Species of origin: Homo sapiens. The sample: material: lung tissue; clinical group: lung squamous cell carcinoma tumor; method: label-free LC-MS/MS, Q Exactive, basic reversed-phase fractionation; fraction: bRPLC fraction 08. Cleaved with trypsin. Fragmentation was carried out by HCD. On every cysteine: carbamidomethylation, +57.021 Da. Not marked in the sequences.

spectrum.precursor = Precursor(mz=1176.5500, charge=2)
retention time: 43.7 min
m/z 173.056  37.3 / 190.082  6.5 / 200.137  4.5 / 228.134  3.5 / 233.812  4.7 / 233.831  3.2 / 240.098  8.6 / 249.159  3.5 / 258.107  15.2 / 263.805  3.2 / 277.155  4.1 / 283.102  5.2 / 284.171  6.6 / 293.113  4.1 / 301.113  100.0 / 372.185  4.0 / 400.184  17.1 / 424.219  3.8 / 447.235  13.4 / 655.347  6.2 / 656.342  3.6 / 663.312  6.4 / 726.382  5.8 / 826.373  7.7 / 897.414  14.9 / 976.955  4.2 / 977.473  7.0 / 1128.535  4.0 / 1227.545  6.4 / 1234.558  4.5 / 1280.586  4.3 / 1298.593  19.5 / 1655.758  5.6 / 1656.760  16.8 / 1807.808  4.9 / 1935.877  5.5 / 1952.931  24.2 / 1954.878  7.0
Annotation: 284.171 is y2 +HK, 447.235 is y3 +Y, 663.312 is y5 +TD, 826.373 is y6 +Y, 897.414 is y7 +A, 1227.545 is y10 +CGL, 1298.593 is y11 +A, 1655.758 is y15, 1952.931 is y18 +PSL, 976.955 is y18++, 173.056 is b1 +[Carbamyl]-E, 301.113 is b2 +Q, 400.184 is b3 +V, 1280.586 is y11-H2O, 1935.877 is y18-NH3, 283.102 is b2-H2O, 372.185 is a3, 228.134 is internal QV
Sequence: [Carbamyl]-EQVPSLGSNVACGLAYTDYHK [0.99]
Mods: carbamylation on the N-terminus
Elemental formula: C101H154N28O35S
Calculated monoisotopic mass: 2351.0852 Da
Precursor mass error: +0.1 ppm
Share of listed intensity explained: 70%
Bond coverage: 11 of 20
Taxon: Homo sapiens
Neutral mass: 2351.085 Da